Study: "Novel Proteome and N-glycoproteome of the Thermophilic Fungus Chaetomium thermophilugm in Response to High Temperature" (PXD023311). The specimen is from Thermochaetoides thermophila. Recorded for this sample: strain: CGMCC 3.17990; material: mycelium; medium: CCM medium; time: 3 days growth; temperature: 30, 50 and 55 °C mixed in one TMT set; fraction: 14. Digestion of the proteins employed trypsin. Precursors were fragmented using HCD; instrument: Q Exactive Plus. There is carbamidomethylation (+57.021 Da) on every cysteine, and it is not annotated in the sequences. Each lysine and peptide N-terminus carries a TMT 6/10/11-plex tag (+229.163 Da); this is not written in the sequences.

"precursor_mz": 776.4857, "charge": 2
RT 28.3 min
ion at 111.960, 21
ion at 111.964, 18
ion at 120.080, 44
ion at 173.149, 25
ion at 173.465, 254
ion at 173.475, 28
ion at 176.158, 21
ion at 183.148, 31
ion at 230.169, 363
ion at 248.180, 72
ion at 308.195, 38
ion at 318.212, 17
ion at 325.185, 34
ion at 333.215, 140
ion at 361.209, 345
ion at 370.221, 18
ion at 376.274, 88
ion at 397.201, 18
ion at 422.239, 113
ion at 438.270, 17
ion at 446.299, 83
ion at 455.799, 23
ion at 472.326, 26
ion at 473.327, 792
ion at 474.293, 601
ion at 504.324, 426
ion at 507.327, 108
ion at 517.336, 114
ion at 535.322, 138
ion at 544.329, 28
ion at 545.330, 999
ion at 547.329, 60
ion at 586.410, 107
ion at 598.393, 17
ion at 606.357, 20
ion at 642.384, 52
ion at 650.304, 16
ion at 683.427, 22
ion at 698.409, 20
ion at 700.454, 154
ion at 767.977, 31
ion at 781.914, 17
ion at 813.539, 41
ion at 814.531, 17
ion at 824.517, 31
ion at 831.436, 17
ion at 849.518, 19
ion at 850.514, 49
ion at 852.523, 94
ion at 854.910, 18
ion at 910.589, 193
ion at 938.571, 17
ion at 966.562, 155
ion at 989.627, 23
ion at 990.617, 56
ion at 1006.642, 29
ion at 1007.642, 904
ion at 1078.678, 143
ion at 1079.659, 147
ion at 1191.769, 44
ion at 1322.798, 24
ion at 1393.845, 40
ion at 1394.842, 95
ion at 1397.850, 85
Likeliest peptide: MLAPPINLPK - high, 99%
Modifications: only the fixed ones; Molecular formula: C67[13C]8H128N14[15N]2O16S; Monoisotopic mass: 1550.9624 Da; Precursor error: -3.6 ppm; Matched intensity: 81%; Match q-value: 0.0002; From protein: 3-hydroxyanthranilate 3,4-dioxygenase (BNA1, G0SCC1); Location: 1-10; Residues the ladder does not order: none
Peaks accounted for:
545.330,b3
1007.642,y7
473.327,y2
474.293,b2
504.324,y7++
230.169,cleaved tag
361.209,b1
910.589,y6
966.562,b7
700.454,y4
1078.678,y8
333.215,a1
535.322,internal PPINL
517.336,a3
422.239,internal PPIN
586.410,y3
852.523,b6
376.274,y1
446.299,a2
990.617,y7-NH3
642.384,b4
1191.769,y9
813.539,y5
308.195,internal PPI
325.185,internal PIN
767.977,p-NH3++
455.799,y6++
683.427,y4-NH3
938.571,a7
438.270,internal PINL